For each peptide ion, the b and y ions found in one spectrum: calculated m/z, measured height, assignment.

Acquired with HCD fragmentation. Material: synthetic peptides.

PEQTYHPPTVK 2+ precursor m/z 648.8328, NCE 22
147.1128 (98) "y1"
227.1026 (264) "b2"
355.1612 (191) "b3"
456.2089 (65) "b4"
535.7851 (386) "y9(2+)"
541.3344 (999) "y5"
575.7800 (74) "b10(2+)"
600.3064 (317) "y10(2+)"
619.2722 (237) "b5"
678.3933 (302) "y6"
756.3311 (840) "b6"
841.4567 (88) "y7"
942.5043 (250) "y8"
1070.5629 (268) "y9"
1150.5527 (190) "b10"

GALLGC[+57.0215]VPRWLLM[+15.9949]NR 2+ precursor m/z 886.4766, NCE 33
175.1190 (734) "y1"
242.1499 (999) "b3"
289.1619 (208) "y2"
355.2340 (168) "b4"
412.2554 (88) "b5"
551.3029 (98) "y8(2+)"
671.3545 (128) "b7"
924.5084 (113) "b9"
1110.5876 (96) "b10"
1223.6718 (142) "b11"

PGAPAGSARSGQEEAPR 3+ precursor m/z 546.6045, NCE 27
155.0815 (130) "b2"
226.1186 (285) "b3"
272.1717 (3) "y2"
323.1714 (13) "b4"
343.2088 (13) "y3"
394.2085 (18) "b5"
451.2299 (5) "b6"
515.2573 (5) "y9(2+)"
519.2598 (2) "b12(2+)"
550.7758 (10) "y10(2+)"
583.7811 (6) "b13(2+)"
594.2918 (20) "y11(2+)"
601.2940 (3) "y5"
622.8026 (101) "y12(2+)"
648.3024 (15) "b14(2+)"
658.3211 (100) "y13(2+)"
683.8209 (5) "b15(2+)"
706.8475 (999) "y14(2+)"
742.3660 (129) "y15(2+)"
770.8768 (352) "y16(2+)"
786.3741 (2) "y7"
873.4061 (6) "y8"